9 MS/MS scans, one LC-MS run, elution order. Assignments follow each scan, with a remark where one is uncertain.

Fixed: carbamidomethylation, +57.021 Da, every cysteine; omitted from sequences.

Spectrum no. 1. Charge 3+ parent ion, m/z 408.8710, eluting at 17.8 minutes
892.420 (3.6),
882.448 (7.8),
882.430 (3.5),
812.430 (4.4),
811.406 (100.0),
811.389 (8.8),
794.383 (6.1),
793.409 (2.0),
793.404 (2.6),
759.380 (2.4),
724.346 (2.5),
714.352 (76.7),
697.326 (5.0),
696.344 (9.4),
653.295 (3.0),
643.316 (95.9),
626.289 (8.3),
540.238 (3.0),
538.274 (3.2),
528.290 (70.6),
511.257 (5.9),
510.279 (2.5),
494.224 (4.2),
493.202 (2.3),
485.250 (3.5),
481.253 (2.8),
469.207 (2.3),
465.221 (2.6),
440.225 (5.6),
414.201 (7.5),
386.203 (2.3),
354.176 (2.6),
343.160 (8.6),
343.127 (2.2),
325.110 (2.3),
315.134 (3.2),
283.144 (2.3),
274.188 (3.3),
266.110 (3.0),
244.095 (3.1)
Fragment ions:
mz,ion
643.316,y5
244.095,b2
538.274,y4-H2O
626.289,y5-NH3
Candidate peptides:
  ENQIPSDFFK (tentative, 55%)
Neutral mass: 1223.591 Da

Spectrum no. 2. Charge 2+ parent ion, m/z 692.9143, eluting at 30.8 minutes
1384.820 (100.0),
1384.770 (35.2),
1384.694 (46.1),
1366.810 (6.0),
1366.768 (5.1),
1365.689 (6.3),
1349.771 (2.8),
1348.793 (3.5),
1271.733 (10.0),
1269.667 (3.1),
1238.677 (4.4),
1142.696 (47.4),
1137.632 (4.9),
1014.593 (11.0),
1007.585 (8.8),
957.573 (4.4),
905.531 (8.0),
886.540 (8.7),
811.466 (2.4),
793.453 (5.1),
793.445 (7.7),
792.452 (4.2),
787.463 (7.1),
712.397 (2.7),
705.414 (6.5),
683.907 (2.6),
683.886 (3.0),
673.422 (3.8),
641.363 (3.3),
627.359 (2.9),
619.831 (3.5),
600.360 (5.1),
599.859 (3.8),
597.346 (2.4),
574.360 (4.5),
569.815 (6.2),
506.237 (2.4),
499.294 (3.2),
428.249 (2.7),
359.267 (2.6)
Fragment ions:
mz,ion
359.267,y3
574.360,y5
673.422,y6
787.463,y7
886.540,y8
957.573,y9
1014.593,y10
1142.696,y11
1271.733,y12
428.249,b4
499.294,b5
712.397,b7
811.466,b8
627.359,y12-H2O^2+
793.453,b8-H2O
683.907,prec-H2O^2+
1384.820,prec
Candidate peptides:
  LEKGAVNVSQLVK (confident, 99%)
Elemental formula: C61H109N17O19; Neutral mass: 1383.814 Da; Residues whose order the peaks leave open: S9-Q10, L11-K13

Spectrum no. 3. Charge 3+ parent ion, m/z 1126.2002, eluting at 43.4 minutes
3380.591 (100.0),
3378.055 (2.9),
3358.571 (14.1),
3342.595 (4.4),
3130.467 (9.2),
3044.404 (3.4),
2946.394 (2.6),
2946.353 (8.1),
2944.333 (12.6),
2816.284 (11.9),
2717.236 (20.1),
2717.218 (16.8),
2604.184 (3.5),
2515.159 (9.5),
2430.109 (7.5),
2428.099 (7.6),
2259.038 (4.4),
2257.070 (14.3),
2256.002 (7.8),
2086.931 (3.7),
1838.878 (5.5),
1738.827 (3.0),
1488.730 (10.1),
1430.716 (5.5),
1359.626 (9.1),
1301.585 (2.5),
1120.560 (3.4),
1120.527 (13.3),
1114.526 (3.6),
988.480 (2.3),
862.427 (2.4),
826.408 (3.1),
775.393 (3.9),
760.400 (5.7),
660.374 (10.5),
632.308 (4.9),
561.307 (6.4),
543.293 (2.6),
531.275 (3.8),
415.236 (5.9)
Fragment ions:
mz,ion
632.308,y6
760.400,y7
531.275,y10^2+
1430.716,y14
1838.878,y18
2257.070,y22
2428.099,y24
2515.159,y25
1301.585,y26^2+
2717.218,y27
2816.284,y28
2944.333,y30
3130.467,y32
561.307,b6
660.374,b7
775.393,b8
862.427,b9
1120.527,b12
415.236,b4-H2O
543.293,b6-H2O
988.480,b11-H2O
Candidate peptides:
  VFSVGAVDSSGNPSSFTSYGPNSAGMIKPDGSTR (fairly confident, 90%)
Elemental formula: C144H222N40O52S; Neutral mass: 3375.579 Da; Residues whose order the peaks leave open: V1-F2, S3-V4, G5-A6, G11-N12, P13-F16, T17-G20, P21-A24, G25-I27, P29-R34

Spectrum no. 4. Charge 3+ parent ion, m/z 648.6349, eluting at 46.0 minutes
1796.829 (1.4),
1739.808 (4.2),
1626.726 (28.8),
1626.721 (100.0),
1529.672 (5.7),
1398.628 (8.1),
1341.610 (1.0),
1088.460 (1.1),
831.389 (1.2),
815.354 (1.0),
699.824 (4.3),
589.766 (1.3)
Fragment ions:
mz,ion
1341.610,y12
1398.628,y13
699.824,y13^2+
1529.672,y14
1626.721,y15
1739.808,y16
1796.829,y17
Candidate peptides:
  FGIPMGYGGPHAAFFSCK (fairly confident, 90%)
Elemental formula: C91H126N22O22S2; From protein: glycine dehydrogenase (aminomethyl-transferring) (gcvP, A0A3M7TGG4); Neutral mass: 1942.883 Da; Residues whose order the peaks leave open: Y7-K18

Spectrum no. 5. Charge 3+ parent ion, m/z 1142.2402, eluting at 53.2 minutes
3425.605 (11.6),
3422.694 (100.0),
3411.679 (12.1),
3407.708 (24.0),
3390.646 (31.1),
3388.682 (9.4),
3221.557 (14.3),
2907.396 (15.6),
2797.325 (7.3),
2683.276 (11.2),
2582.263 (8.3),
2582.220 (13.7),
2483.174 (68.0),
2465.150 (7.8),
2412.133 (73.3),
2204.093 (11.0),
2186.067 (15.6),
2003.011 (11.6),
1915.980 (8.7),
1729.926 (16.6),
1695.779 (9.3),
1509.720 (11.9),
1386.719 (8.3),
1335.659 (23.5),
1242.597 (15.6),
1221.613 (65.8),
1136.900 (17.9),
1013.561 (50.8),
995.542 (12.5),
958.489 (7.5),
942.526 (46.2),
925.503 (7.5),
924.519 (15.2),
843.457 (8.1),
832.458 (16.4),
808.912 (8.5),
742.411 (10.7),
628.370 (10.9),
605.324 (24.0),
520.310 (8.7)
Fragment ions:
mz,ion
605.324,y6
832.458,y8
1221.613,y11
1335.659,y12
1509.720,y14
1695.779,y16
2412.133,y23
2483.174,y24
2582.220,y25
2683.276,y26
2797.325,y27
628.370,b6
742.411,b7
843.457,b8
942.526,b9
1013.561,b10
1729.926,b17
1915.980,b19
2003.011,b20
2204.093,b22
2907.396,b28
3221.557,b31
2465.150,y24-H2O
924.519,b9-H2O
925.503,b9-NH3
995.542,b10-H2O
2186.067,b22-H2O
Candidate peptides:
  ISNSILNTVAPNSSAFIDASSNPEYNLSTNVGK (fairly confident, 90%)
Elemental formula: C147H234N40O54; Neutral mass: 3423.699 Da; Residues whose order the peaks leave open: I1-L6, P11-I17, D18-A19, P23-Y25, N26-L27, T29-V31, G32-K33

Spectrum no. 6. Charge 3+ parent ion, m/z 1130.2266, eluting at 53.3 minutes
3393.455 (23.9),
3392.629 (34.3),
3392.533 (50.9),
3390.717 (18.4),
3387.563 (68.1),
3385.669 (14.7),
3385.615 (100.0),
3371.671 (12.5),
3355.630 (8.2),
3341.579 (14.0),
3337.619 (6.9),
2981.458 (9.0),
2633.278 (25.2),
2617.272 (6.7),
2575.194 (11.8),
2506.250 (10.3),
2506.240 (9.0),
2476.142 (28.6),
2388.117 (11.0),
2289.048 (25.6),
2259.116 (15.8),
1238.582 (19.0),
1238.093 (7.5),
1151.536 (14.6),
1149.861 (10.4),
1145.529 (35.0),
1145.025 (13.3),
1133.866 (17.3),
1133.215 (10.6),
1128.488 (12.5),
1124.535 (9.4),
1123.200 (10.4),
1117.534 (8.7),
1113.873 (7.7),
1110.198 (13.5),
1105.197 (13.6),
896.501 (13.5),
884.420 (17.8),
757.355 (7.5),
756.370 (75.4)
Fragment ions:
mz,ion
756.370,y6
884.420,y7
2289.048,y20
1145.025,y20^2+
2388.117,y21
1238.093,y22^2+
2633.278,b25
896.501,b9-H2O
1124.535,prec-NH3^3+
1145.529,y20^2+ 13C
Candidate peptides:
  LTTIDGTLVSVGNTNSPNFNMTNLQPGTYYR (tentative, 60%)
Neutral mass: 3387.658 Da

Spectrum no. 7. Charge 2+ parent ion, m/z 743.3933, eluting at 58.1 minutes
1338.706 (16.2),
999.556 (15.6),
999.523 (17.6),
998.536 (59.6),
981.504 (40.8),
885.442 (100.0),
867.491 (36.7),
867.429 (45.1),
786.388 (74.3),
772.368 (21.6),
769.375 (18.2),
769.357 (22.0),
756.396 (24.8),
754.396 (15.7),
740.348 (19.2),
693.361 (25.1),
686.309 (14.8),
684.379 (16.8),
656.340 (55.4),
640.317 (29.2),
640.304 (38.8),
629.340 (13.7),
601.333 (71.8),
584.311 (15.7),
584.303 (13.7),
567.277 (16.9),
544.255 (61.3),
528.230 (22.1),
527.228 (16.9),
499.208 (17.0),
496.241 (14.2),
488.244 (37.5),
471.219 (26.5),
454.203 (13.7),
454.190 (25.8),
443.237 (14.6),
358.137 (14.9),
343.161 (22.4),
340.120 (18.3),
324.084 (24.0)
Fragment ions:
mz,ion
488.244,y4
601.333,y5
544.255,b5
786.388,b7
885.442,b8
998.536,b9
358.137,y3-NH3
471.219,y4-NH3
584.303,y5-NH3
527.228,b5-NH3
640.317,b6-NH3
769.357,b7-NH3
867.429,b8-H2O
981.504,b9-NH3
Candidate peptides:
  MGLNQLEVILNNQ (fairly confident, 90%)
Elemental formula: C63H108N18O21S; From protein: SRPBCC domain-containing protein (D1632_03070, A0A3M7LDZ8); Neutral mass: 1484.772 Da; Residues whose order the peaks leave open: M1-Q5, L6-E7, L10-Q13

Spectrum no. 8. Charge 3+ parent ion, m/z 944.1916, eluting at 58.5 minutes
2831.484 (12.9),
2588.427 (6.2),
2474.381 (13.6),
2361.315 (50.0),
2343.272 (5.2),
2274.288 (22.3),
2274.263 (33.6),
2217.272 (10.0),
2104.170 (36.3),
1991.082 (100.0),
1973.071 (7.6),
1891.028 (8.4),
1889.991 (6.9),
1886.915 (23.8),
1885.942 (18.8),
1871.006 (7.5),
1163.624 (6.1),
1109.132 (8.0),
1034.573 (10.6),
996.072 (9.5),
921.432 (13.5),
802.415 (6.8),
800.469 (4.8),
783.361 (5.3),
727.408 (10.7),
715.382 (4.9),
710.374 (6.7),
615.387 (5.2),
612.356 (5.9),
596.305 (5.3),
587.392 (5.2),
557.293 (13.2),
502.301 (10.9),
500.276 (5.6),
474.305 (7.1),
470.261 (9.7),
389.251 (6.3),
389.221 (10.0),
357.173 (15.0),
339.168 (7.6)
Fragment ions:
mz,ion
389.251,y3
1034.573,y9
1163.624,y10
1991.082,y18
2104.170,y19
2217.272,y20
1109.132,y20^2+
2274.263,y21
2361.315,y22
2474.381,y23
2588.427,y24
357.173,b3
470.261,b4
557.293,b5
727.408,b7
1973.071,y18-H2O
2343.272,y22-H2O
339.168,b3-H2O
596.305,b6-H2O
710.374,b7-NH3
Candidate peptides:
  EINLSGIIPGNYIVAIETTTQTINKK (fairly confident, 90%)
Elemental formula: C126H212N32O41; From protein: T9SS C-terminal target domain-containing protein (D1632_17690, A0A3M7L7F5); Neutral mass: 2829.553 Da; Residues whose order the peaks leave open: E1-I2, P9-I16, T18-I23, N24-K26

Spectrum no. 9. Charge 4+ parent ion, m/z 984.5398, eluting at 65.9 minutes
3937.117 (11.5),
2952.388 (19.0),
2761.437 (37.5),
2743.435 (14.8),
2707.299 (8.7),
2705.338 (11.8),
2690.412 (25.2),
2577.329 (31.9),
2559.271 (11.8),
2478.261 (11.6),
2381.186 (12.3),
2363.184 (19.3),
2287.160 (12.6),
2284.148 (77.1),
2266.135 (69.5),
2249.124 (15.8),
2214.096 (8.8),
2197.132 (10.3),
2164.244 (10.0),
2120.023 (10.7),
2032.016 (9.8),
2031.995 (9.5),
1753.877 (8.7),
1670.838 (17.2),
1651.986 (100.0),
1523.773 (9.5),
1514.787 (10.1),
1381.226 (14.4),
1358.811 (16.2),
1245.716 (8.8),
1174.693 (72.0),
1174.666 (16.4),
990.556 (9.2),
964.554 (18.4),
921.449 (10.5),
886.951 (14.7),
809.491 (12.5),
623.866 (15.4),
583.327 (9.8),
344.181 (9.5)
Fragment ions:
mz,ion
964.554,y8
1174.693,y10
1245.716,y11
1358.811,y12
1651.986,y15
2164.244,y20
583.327,b5
809.491,b7
1670.838,b14
2197.132,b19
2284.148,b20
2381.186,b21
2478.261,b22
2577.329,b23
2690.412,b24
2761.437,b25
1381.226,b25^2+
1753.877,b15-H2O
2266.135,b20-H2O
2363.184,b21-H2O
2743.435,b25-H2O
344.181,int(IET)
Candidate peptides:
  QVQINLIDKTCDIETPITNSPPVIAPLPVFYTIPK (fairly confident, 90%)
Elemental formula: C181H292N42O53S; Neutral mass: 3934.130 Da; Residues whose order the peaks leave open: Q1-N5, D8-E14, P16-N19, P26-L27, P28-K35

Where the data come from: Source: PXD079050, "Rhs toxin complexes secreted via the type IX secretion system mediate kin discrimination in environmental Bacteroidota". The sample was obtained from Chryseobacterium nematophagum. Recorded for this sample: material: culture supernatant (secreted proteins); genotype: wild type; time: overnight culture; extract: TCA precipitation. Digestion was done with trypsin. Which instrument? timsTOF HT.